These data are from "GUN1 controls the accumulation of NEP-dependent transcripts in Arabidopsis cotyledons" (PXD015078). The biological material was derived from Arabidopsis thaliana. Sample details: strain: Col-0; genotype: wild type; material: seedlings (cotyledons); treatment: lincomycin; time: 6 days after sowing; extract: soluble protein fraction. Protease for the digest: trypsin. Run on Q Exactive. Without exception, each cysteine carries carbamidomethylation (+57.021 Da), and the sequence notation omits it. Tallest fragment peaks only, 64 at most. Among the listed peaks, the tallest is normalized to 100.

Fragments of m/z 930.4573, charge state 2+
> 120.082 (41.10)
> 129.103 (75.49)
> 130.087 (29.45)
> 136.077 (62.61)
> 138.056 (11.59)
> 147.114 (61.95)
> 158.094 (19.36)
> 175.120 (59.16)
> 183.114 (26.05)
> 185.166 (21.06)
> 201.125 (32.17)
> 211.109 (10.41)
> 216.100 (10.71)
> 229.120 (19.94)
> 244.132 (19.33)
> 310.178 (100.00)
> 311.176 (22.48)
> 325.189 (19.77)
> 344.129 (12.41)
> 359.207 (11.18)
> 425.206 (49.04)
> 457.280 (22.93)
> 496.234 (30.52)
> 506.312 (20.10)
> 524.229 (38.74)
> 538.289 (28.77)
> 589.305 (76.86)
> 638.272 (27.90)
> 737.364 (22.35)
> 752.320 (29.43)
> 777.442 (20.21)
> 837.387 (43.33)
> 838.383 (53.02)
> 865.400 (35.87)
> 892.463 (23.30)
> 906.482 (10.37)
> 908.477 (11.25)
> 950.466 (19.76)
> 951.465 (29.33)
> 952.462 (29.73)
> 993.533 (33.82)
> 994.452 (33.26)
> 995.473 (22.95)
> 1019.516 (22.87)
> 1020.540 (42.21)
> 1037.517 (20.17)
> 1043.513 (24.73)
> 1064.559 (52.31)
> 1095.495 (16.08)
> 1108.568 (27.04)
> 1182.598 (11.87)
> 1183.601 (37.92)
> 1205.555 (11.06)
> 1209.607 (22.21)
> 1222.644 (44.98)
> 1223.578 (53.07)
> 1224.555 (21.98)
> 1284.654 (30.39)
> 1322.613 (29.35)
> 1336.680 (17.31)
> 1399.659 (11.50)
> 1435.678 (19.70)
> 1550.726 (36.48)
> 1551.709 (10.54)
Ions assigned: y1 (147.114) | y2 (310.178) | y3 (425.206) | y4 (538.289) | y11 (1222.644) | y12 (1336.680) | y13 2+ (737.364) | b5 (524.229) | b6 (638.272) | b8 (752.320) | b9 (865.400) | b10 (994.452) | b11 (1095.495) | b13 (1322.613) | b15 (1550.726) | y1-H2O (129.103) | y1-NH3 (130.087) | b12-H2O (1205.555) | a5 (496.234) | imm. F (120.082) | imm. Y (136.077)
Top hit: (pyro)-QFGAHNGGIETQVIDYK - secure
PTMs: cyclisation to pyroglutamate on the N-terminus
Chemical formula: C83H122N22O27
Theoretical neutral mass: 1858.8850 Da
Error: +8.1 ppm
Share of listed intensity explained: 42%
Cleavages seen: 11 of 16
Neutral mass: 1858.900 Da
Stretches of unproven order: Q1-A4, Q12-V13